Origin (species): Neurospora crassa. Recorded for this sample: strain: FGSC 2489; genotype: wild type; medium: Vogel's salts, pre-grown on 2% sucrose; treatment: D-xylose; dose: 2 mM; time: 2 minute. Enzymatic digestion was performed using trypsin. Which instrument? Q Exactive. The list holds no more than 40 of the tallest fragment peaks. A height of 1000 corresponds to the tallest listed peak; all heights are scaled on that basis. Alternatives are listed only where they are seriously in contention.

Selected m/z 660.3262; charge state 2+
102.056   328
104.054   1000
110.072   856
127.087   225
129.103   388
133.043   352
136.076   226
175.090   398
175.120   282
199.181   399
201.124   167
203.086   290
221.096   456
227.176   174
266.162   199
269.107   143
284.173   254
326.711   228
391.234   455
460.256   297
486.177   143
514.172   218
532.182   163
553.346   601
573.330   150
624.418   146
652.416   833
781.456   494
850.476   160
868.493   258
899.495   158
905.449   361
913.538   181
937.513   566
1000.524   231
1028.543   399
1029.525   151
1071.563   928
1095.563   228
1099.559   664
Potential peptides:
1. RPVSIVESC(cam)AMA: fairly high
Modified residues: carbamidomethylation on C9 | Chemical formula: C54H94N16O18S2 | Monoisotopic mass: 1318.6373 Da | Matched intensity: 51% | Bond coverage: 5 of 11 | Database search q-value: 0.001 | Protein match: Pyruvate kinase (ace-8, Q7RVA8) | Protein positions: 387-398 | Protein's organism: Neurospora crassa | Termini: one end was not made by the enzyme | Residues whose order the peaks leave open: R1-I5, C9-A10, M11-A12
Matched peaks:
104.054  M immonium
1071.563  a10
652.416  b6
1099.559  b10
553.346  b5
781.456  b7
221.096  y2
391.234  b7++
133.043  C(cam) immonium
102.056  E immonium
203.086  y2-H2O
868.493  b8
326.711  b6++
850.476  b8-H2O
624.418  a6